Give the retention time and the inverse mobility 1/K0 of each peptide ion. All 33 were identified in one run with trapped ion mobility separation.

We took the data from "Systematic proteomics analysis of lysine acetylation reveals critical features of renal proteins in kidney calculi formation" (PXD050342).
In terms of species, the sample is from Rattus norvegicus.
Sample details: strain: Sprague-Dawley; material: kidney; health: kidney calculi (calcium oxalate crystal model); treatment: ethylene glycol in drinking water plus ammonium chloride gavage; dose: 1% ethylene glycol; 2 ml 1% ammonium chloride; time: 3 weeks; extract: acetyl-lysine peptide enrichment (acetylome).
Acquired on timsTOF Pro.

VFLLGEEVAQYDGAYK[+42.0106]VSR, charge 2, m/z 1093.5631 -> 1/K0 1.246, RT 51.1 min
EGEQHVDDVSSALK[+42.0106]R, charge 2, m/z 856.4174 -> 1/K0 1.108, RT 19.7 min
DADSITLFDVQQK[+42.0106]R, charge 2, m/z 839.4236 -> 1/K0 1.085, RT 44.6 min
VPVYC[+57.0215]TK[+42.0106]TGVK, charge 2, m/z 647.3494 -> 1/K0 0.949, RT 19.8 min
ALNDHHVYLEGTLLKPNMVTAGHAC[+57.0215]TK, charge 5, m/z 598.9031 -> 1/K0 0.927, RT 29.8 min
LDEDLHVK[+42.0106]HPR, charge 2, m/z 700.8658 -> 1/K0 1.023, RT 13.4 min
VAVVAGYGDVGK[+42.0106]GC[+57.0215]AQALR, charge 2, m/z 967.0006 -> 1/K0 1.188, RT 33.7 min
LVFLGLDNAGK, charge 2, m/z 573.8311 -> 1/K0 0.924, RT 43.7 min
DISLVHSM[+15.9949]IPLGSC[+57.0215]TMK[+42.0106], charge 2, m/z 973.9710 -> 1/K0 1.177, RT 47.6 min
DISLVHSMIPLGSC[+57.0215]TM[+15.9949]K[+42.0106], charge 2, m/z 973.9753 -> 1/K0 1.169, RT 51.3 min
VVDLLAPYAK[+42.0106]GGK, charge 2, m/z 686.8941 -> 1/K0 1.001, RT 41.5 min
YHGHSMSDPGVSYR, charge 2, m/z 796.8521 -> 1/K0 1.050, RT 9.3 min
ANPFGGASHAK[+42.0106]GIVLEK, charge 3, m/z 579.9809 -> 1/K0 0.829, RT 31.5 min
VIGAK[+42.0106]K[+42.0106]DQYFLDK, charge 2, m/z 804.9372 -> 1/K0 1.097, RT 37.1 min
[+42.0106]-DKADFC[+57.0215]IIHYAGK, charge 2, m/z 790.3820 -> 1/K0 1.107, RT 36.4 min
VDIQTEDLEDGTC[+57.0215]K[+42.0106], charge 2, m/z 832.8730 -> 1/K0 1.080, RT 31.4 min
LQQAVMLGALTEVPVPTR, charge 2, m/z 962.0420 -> 1/K0 1.175, RT 51.6 min
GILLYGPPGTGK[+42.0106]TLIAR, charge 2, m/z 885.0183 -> 1/K0 1.171, RT 49.5 min
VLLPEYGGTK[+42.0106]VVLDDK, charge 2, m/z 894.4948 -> 1/K0 1.149, RT 45.2 min
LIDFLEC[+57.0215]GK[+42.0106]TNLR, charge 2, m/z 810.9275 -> 1/K0 1.099, RT 48.2 min
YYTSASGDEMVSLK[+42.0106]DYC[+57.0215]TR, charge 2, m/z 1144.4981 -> 1/K0 1.252, RT 37.9 min
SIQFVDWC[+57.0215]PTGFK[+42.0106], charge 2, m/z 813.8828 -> 1/K0 1.071, RT 53.9 min
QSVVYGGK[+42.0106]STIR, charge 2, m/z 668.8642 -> 1/K0 0.988, RT 20.5 min
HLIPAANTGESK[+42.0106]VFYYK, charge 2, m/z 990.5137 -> 1/K0 1.228, RT 34.8 min
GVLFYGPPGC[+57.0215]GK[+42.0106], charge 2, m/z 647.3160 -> 1/K0 0.947, RT 45.5 min
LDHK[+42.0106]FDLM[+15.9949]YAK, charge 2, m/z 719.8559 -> 1/K0 1.064, RT 28.3 min
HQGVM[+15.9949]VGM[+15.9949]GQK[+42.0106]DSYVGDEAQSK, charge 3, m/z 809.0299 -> 1/K0 0.961, RT 16.3 min
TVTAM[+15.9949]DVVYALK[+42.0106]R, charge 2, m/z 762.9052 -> 1/K0 1.039, RT 46.7 min
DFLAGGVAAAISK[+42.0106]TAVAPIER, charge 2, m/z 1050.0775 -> 1/K0 1.256, RT 53.6 min
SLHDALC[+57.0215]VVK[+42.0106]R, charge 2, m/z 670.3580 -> 1/K0 0.998, RT 26.8 min
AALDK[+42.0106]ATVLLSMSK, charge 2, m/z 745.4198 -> 1/K0 1.057, RT 50.7 min
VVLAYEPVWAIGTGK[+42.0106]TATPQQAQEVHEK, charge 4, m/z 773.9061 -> 1/K0 1.038, RT 47.4 min
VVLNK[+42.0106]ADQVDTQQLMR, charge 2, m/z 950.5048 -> 1/K0 1.154, RT 35.7 min